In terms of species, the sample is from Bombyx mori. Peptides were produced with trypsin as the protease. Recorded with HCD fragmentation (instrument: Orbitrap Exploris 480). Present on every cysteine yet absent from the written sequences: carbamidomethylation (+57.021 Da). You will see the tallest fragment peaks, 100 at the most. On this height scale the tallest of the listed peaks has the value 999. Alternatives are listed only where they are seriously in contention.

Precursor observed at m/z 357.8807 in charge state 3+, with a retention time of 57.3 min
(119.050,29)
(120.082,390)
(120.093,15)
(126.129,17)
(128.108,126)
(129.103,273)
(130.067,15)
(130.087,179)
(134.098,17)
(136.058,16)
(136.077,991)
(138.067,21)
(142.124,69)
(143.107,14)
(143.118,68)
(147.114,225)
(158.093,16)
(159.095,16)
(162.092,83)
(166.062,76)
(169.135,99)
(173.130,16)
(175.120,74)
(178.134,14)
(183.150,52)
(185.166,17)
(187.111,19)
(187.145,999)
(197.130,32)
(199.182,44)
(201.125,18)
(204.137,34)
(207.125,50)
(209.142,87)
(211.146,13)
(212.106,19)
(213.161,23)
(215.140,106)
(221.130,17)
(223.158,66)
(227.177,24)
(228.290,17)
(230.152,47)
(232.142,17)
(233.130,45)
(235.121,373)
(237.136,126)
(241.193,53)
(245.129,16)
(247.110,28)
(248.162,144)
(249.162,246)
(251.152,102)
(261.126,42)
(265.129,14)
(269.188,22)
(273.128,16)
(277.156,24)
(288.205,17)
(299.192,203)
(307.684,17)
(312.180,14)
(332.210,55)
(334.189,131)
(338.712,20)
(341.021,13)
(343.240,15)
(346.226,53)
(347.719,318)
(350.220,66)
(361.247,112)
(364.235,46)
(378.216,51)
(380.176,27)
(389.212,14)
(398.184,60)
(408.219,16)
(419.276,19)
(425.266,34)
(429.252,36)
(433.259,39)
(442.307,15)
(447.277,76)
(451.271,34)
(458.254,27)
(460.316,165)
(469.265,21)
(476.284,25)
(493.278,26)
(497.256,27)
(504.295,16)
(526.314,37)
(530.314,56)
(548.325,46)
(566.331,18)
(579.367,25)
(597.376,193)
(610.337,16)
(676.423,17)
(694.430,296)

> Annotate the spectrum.
147.114: y1, 248.162: y2, 361.247: y3, 460.316: y4, 597.376: y5, 299.192: y5(2+), 694.430: y6, 347.719: y6(2+), 429.252: y7(2+), 215.140: b2, 129.103: y1-H2O, 130.087: y1-NH3, 230.152: y2-H2O, 343.240: y3-H2O, 442.307: y4-H2O, 579.367: y5-H2O, 676.423: y6-H2O, 338.712: y6-H2O(2+), 197.130: b2-H2O, 187.145: a2, 185.166: int. VL-CO, 207.125: int. PH-CO, 209.142: int. HV-CO, 213.161: int. VL, 233.130: int. YP-CO, 235.121: int. PH, 237.136: int. HV, 249.162: int. LY-CO, 261.126: int. YP, 277.156: int. LY, 334.189: int. PHV, 350.220: int. HVL, 398.184: int. YPH, 447.277: int. PHVL, 451.271: int. HVLT, 497.256: int. YPHV, 548.325: int. PHVLT, 136.077: imm Y

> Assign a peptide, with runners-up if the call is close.
TLYPHVLTK (confidence 99%)